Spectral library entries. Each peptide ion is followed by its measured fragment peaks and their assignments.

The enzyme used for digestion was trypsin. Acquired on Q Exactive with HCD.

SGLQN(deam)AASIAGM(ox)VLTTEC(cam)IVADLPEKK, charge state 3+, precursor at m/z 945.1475
213.123	11	?
229.154	11	?
240.134	5	b3-H2O
242.149	31	y4-H2O 2+
254.149	6	?
258.144	59	b3
275.170	29	?
275.206	17	y2
276.100	6	internal AGM(ox)
298.102	8	?
299.169	7	internal GLQ
315.130	8	internal QN(deam)A
327.128	5	?
327.165	6	?
355.197	11	internal PEK
358.207	6	a4
369.137	6	?
369.177	5	b4-NH3
375.169	5	internal AGM(ox)V
386.202	31	b4
419.326	8	?
424.144	9	?
438.160	7	?
440.210	8	?
444.210	7	?
461.241	6	internal M(ox)VLT
483.219	7	b5-H2O
488.255	7	?
495.183	6	?
501.230	8	b5
501.301	67	y4
527.247	6	?
529.256	5	?
551.245	6	?
554.253	15	b6-H2O
555.242	9	b6-NH3
557.276	6	?
571.281	5	?
572.266	23	b6
586.283	6	?
614.386	52	y5
625.290	7	b7-H2O
643.300	16	b7
673.323	7	?
729.414	18	y6
752.382	14	y13 2+
769.376	5	?
800.449	39	y7
808.927	8	y14 2+
809.427	8	y14 2+ M+1
825.405	9	b9-H2O
832.382	12	?
843.416	10	b9
853.432	18	?
858.467	8	y15 2+
859.436	12	y24 3+
897.452	6	?
899.517	38	y8
914.444	6	b10
927.471	6	?
928.493	10	y17-CH4SO 2+
932.475	5	?
939.479	8	parent-NH3 3+
960.486	40	y17 2+
964.013	13	y18-CH4SO 2+
981.471	5	?
987.495	6	y18-NH3 2+
996.010	58	y18 2+
1012.607	14	y9
1020.550	7	y19-CH4SO 2+
1052.554	35	y19 2+
1064.063	10	y20-CH4SO 2+
1064.580	11	?
1087.066	5	y20-H2O 2+
1096.068	56	y20 2+
1099.587	19	y21-CH4SO 2+
1122.572	6	y21-H2O 2+
1131.584	83	y21 2+
1135.600	6	?
1167.102	23	y22 2+
1168.588	6	?
1172.628	27	y10
1174.612	9	?
1192.620	25	y23-CH4SO 2+
1215.615	9	y23-H2O 2+
1217.591	10	b13
1224.138	7	?
1224.622	100	y23 2+
1233.584	5	?
1280.145	18	y24-NH3 2+
1281.121	10	?
1288.652	15	y24 2+
1301.672	20	y11
1330.658	6	b14
1402.718	34	y12
1503.765	50	y13
1616.851	30	y14
1715.895	12	y15
1919.990	10	y17
1991.012	6	y18
How sure: 98%

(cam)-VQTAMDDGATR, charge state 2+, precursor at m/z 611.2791
86.097	11	?
101.071	8	immonium Q
104.156	4	?
110.071	9	?
113.071	2	?
120.081	3	?
129.102	100	a1
130.086	3	?
131.081	5	?
136.075	5	?
141.065	5	?
147.112	7	?
158.091	2	y1-NH3
159.076	5	?
171.076	2	?
172.053	4	?
174.123	30	?
175.118	12	y1
185.091	2	?
186.086	4	?
199.070	2	?
200.047	7	?
201.122	2	?
203.065	3	?
204.134	2	?
210.024	8	?
211.107	5	?
212.102	3	internal QT-H2O
216.097	3	?
217.081	2	?
230.113	5	internal QT
240.133	7	?
256.091	5	?
257.159	5	a2
271.085	3	?
272.170	51	?
285.154	26	b2
294.180	3	?
295.182	4	?
301.185	3	?
303.175	3	?
336.200	2	?
337.203	3	?
355.067	3	?
356.068	5	?
368.191	3	b3-H2O
386.201	7	b3
394.206	2	?
404.223	17	y4
410.208	3	?
412.168	4	?
431.235	10	?
439.228	4	b4-H2O
511.231	6	?
515.223	5	?
518.263	3	?
519.249	12	y5
524.229	7	y10-H2O 2+
533.228	3	y10 2+
539.267	7	?
540.278	5	?
540.773	5	?
544.321	6	?
548.290	2	?
548.790	15	?
549.285	18	?
556.735	3	?
571.246	2	b5-NH3
582.303	5	?
592.286	4	?
593.266	4	?
593.760	5	?
601.763	14	?
602.269	18	parent-H2O 2+
615.358	7	?
616.353	2	?
632.334	2	?
634.275	11	y6
662.267	3	?
730.384	10	?
747.306	3	y7-H2O
765.314	17	y7
777.294	4	?
786.411	2	?
835.432	7	?
836.346	22	y8
859.422	5	?
860.413	3	?
878.344	5	?
919.380	3	y9-H2O
937.398	74	y9
939.391	3	?
946.456	5	?
947.442	2	?
991.419	4	?
1047.430	3	b10
1048.432	11	y10-NH3
1049.421	3	?
1061.467	3	?
1065.460	10	y10
How sure: 85%

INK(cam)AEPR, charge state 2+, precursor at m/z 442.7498
63.183	7	?
63.187	6	?
70.066	11	immonium P
72.081	5	?
74.060	9	?
84.045	10	immonium E-H2O
84.081	22	?
86.097	100	immonium L/I
87.056	16	immonium N
88.039	5	?
96.776	3	?
101.071	6	?
102.055	3	immonium E
104.053	8	?
110.071	11	?
112.087	6	immonium R-NH3
115.086	4	?
120.080	14	?
127.086	5	?
129.102	34	?
130.086	7	?
133.060	6	?
136.061	7	?
136.075	3	?
141.065	4	?
141.102	8	?
143.117	4	?
147.112	17	?
155.081	5	?
156.076	4	?
158.091	6	y1-NH3
159.076	6	?
169.097	9	?
173.092	4	?
175.118	31	y1
183.112	5	?
186.123	17	?
187.071	3	?
191.048	28	?
191.117	19	?
199.180	11	?
200.138	4	a2
211.106	5	b2-NH3
213.098	3	?
214.101	3	?
216.134	5	?
218.149	6	?
219.111	8	?
228.133	11	b2
230.113	5	?
240.134	4	?
244.164	5	?
246.156	3	?
255.143	7	y2-NH3
256.129	3	?
266.115	3	?
268.119	3	?
272.170	79	y2
283.138	5	?
292.162	4	?
299.171	3	?
300.165	3	internal NK(cam)
304.160	8	?
329.186	18	y5 2+
332.190	5	?
334.178	7	?
363.696	5	?
369.181	5	?
377.695	10	y6-NH3 2+
378.223	6	?
385.200	29	?
386.207	51	y6 2+
387.170	3	?
391.691	6	?
401.214	7	y3
411.725	5	?
420.238	8	?
424.256	5	?
425.254	6	?
433.698	3	?
434.242	10	?
434.739	4	?
447.217	6	?
466.240	5	?
472.249	29	y4
484.287	3	b4
500.243	4	internal NK(cam)AE
501.207	5	?
534.249	16	?
543.239	3	?
561.246	8	?
605.291	3	?
608.241	4	?
613.327	11	b5
615.255	5	?
657.364	21	y5
659.285	7	?
771.407	12	y6
772.400	5	?
782.375	8	?
How sure: 90%